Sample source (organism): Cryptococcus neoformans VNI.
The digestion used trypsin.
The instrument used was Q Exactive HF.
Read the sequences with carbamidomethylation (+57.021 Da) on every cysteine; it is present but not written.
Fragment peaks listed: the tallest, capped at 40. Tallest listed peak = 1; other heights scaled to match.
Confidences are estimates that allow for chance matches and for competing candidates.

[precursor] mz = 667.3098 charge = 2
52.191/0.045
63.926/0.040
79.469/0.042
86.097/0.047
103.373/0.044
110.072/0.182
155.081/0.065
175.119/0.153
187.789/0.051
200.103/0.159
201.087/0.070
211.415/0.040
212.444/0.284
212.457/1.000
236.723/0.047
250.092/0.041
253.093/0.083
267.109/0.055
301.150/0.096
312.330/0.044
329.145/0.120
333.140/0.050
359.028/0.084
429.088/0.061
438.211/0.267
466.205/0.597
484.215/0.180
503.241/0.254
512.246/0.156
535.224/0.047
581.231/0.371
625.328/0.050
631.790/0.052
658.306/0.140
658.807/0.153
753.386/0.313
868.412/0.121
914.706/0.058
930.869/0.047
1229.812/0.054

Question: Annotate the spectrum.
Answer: 175.119 -> y1+; 512.246 -> y4+; 625.328 -> y5+; 753.386 -> y7+; 868.412 -> y8+; 503.241 -> y9++; 631.790 -> y12++; 200.103 -> b3+; 329.145 -> b4+; 466.205 -> b5+; 581.231 -> b6+; 301.150 -> a4+; 438.211 -> a5+; 658.306 -> prec-H2O++; 201.087 -> int. AE; 253.093 -> int. HD; 267.109 -> int. EH; 86.097 -> imm(L/I); 110.072 -> imm(H); 658.807 -> prec-H2O++ 13C

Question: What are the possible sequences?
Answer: AGAEHDGAISSYR, 99%

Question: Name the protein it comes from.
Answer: Glucose-methanol-choline oxidoreductase (CNAG_05258, J9VS38), residues 336 to 348.

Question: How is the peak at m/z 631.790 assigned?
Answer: Peak at m/z 631.790, assigned y12++: the last 12 residues (GAEHDGAISSYR), charge 2+.

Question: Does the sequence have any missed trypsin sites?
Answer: It has none.

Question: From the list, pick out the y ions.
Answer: y1, y4, y5, y7, y8, y9 and y12.